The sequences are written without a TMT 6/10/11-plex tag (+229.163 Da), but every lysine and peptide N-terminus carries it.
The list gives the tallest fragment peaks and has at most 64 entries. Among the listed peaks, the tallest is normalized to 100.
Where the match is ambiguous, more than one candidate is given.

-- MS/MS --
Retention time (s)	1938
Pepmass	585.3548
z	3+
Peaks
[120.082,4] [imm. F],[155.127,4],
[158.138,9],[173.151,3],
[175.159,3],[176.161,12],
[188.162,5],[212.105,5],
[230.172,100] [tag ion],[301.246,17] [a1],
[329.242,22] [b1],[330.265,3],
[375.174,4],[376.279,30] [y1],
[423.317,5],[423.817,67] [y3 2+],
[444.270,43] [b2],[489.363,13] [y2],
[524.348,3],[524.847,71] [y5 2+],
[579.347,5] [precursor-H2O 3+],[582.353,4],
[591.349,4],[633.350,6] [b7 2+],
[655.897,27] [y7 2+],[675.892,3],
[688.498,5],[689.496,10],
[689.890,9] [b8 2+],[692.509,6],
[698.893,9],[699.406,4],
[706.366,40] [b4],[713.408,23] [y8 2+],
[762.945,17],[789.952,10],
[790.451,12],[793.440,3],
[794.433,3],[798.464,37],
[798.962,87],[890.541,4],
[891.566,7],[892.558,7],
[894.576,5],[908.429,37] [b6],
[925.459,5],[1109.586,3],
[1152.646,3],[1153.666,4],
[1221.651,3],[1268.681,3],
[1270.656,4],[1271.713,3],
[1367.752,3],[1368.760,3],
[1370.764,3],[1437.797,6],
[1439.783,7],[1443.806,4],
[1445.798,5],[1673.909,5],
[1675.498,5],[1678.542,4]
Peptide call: VDFDSDKLK, 99%
Calculated monoisotopic mass: 1753.0230 Da | Matched intensity: 58% | Bond coverage: 6 of 8 | Precursor neutral mass: 1753.043 Da

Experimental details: A single TMT-labelled proteomics run of an Erwinia sample, apparently testing acquisition settings (Top10 HCD, isolation width 2, stepped collision energy 45, 60 min gradient). TMT-labelled peptides; LC-MS/MS with Top10 HCD, isolation window 2, stepped collision energy 45, 60 min gradient. The digestion used trypsin. Which fragmentation method? HCD.